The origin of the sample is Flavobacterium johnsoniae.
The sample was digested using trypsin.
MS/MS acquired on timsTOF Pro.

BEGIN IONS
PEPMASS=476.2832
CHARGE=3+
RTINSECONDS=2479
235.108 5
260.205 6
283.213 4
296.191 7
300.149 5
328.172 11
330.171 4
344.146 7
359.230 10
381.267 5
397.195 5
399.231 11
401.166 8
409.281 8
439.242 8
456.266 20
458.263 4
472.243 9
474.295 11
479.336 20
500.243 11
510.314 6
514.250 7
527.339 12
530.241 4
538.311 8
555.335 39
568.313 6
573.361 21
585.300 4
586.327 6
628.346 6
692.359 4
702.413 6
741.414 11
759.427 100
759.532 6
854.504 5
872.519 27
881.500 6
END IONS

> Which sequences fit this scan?
KMPVVLGEVDVLK 0.99

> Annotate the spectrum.
  328.172 int(MPV)
  344.146 int(EVD)
  401.166 int(GEVD)
  409.281 int(PVVL)
  439.242 b4-NH3
  456.266 b4
  474.295 y4
  527.339 a5
  538.311 b5-NH3
  555.335 b5
  573.361 y5
  702.413 y6
  741.414 y7-H2O
  759.427 y7
  854.504 y8-H2O
  872.519 y8

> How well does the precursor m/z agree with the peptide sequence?
Theory gives m/z 476.2828; the error is then +0.9 ppm.

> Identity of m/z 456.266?
It is b4 at m/z 456.266: the first 4 residues (KMPV), charge 1+.